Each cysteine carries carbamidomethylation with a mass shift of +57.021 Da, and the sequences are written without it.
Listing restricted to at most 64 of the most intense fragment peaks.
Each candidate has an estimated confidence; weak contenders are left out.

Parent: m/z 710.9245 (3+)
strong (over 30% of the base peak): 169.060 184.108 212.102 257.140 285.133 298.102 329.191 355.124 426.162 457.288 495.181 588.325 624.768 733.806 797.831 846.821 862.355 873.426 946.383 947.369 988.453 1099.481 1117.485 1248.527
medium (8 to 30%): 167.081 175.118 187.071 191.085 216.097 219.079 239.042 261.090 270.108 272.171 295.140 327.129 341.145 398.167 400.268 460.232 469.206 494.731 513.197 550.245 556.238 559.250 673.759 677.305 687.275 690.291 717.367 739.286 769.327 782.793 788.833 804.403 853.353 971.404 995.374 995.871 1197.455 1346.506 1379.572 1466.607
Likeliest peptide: AS(+79.97)AEGASMMEDS(+79.97)SEMGPRK (very likely, 90%) / AS(+79.97)AEGASMMEDSS(+79.97)EMGPRK (long shot, 5%)
Theoretical neutral mass: 2129.7506 Da | Mass error: +0.5 ppm | Explained intensity: 65% | Cleavages seen: 11 of 18 | Neutral mass: 2129.752 Da | Stretches of unproven order: A1-S2, A3-E4, G5-A6, M9-D11, P17-K19
Matched peaks (first sequence): 169.060: int(EG-H2O), 187.071: int(EG), 191.085: int(SM-CO), 212.102: b3-H3PO4, 216.097: int(GAS), 219.079: int(SM), 239.042: b2, 261.090: int(ME), 341.145: b4-H3PO4, 398.167: b5-H3PO4, 400.268: y3, 457.288: y4, 469.206: b6-H3PO4, 494.731: y9-H3PO4++, 556.238: b7-H3PO4, 559.250: y10-H3PO4++, 588.325: y5, 624.768: y11-H3PO4++, 673.759: y11++, 687.275: b8-H3PO4, 690.291: y12-H3PO4++, 717.367: y6, 733.806: y13-H3PO4++, 739.286: y12++, 769.327: y14-H3PO4++, 782.793: y13++, 797.831: y15-H3PO4++, 804.403: y7, 846.821: y15++, 862.355: y16-H3PO4++, 873.426: y8-H3PO4, 947.369: b10-H3PO4, 971.404: y8, 988.453: y9-H3PO4, 1117.485: y10-H3PO4, 1197.455: y10-H2O, 1248.527: y11-H3PO4, 1346.506: y11, 1379.572: y12-H3PO4, 1466.607: y13-H3PO4

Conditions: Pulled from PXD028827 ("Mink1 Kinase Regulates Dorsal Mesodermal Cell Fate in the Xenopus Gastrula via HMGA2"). Sample organism: Xenopus tropicalis. The sample: material: whole embryo lysate, soluble fraction; genotype: wild type; treatment: uninjected control; time: stage 12. Measurements were performed with LTQ Orbitrap Elite as the instrument.